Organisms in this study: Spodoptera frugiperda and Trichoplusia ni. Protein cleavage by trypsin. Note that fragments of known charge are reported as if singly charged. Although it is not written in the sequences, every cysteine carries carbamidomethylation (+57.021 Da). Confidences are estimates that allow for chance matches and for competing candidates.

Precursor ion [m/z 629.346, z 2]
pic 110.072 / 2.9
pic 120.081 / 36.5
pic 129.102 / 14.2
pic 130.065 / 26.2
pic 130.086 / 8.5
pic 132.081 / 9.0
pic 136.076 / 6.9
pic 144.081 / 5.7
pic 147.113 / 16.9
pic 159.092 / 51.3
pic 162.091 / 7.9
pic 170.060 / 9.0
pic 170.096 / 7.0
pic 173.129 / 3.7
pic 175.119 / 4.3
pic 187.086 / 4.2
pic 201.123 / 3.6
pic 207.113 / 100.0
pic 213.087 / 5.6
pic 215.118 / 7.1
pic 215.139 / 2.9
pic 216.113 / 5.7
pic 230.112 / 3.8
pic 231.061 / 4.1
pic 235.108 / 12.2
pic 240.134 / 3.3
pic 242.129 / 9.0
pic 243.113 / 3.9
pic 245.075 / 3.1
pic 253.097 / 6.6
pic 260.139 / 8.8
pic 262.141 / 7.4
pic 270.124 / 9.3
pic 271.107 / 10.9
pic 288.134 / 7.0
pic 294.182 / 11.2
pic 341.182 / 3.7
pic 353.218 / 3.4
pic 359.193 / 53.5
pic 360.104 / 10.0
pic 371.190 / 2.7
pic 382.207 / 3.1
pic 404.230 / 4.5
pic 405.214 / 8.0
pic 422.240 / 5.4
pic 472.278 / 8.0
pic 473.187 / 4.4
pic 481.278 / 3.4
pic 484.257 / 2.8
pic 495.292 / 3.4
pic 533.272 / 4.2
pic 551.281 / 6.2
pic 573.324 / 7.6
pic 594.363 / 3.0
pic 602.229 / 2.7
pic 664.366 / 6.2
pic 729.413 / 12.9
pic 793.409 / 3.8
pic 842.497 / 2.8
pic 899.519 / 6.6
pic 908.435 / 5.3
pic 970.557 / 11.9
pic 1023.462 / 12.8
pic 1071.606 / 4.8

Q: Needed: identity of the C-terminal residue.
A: Lysine, symbol K.

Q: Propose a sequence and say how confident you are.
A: WTAGLGVTLPDK - secure

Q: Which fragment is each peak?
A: 129.102 y1-H2O; 130.086 y1-NH3; 147.113 y1; 159.092 Imm-W; 230.112 internal-TAG; 260.139 a2; 262.141 y2; 270.124 b2-H2O; 288.134 b2; 341.182 y3-H2O; 359.193 y3; 472.278 y4; 573.324 y5; 729.413 y7; 842.497 y8; 899.519 y9; 970.557 y10; 1071.606 y11

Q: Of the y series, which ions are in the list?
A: y1, y2, y3, y4, y5, y7, y8, y9, y10 and y11.

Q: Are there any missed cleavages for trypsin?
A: No missed cleavages.

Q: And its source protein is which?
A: LOW QUALITY PROTEIN: eIF-2-alpha kinase activator GCN1 (LOC118266886, A0A9R0EI93, Spodoptera frugiperda), residues 414 to 425 (not unique: other genes encoding it, 1).

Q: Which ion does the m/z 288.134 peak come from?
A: The ion b2 accounts for m/z 288.134: the first 2 residues (WT), charge 1+.